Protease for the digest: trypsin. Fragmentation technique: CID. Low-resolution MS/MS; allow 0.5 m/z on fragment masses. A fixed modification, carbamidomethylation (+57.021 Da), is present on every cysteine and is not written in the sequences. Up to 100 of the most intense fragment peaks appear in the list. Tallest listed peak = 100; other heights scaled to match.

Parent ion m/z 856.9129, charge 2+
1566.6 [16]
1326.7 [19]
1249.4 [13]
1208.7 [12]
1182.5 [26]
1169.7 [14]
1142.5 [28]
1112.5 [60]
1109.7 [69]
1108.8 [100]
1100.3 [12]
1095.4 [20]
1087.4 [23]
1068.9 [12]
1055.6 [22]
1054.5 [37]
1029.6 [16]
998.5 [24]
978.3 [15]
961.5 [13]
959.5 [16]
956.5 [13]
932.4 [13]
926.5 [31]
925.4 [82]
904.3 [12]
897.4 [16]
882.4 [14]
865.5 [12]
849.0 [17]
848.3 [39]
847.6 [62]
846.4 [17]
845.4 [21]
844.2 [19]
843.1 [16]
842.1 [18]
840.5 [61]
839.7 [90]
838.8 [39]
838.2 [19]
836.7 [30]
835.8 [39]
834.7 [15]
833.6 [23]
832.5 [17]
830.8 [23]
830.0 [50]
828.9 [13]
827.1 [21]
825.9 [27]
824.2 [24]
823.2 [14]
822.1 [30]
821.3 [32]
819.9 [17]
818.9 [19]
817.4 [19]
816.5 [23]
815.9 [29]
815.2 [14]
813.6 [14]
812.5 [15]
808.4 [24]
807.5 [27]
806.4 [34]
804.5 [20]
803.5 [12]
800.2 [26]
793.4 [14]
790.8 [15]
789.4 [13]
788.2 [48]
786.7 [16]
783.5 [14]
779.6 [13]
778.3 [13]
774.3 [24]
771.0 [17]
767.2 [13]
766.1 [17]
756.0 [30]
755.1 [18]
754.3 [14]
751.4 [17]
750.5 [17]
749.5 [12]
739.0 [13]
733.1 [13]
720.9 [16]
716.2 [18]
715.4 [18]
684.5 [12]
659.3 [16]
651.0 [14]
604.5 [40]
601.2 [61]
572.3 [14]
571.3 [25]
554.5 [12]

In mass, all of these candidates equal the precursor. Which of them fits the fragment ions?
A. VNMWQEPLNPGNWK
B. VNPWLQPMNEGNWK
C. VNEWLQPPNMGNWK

Answer A: VNMWQEPLNPGNWK. Matches among the b and y ions: 14 for A, 4 for B and 5 for C.

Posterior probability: 0.99
Assigned peaks:
- y8, 925.4
- p-18^2+, 847.6
- y5, 601.2
- b9, 1112.5
- b6, 788.2
- y9, 1054.5
- y8 13C, 926.5
- y10, 1182.5
- b8, 998.5
- y9 13C, 1055.6
- b9-17, 1095.4
- y6, 715.4
- y12^2+, 750.5
- b13, 1566.6
- b5, 659.3
- b6 13C, 789.4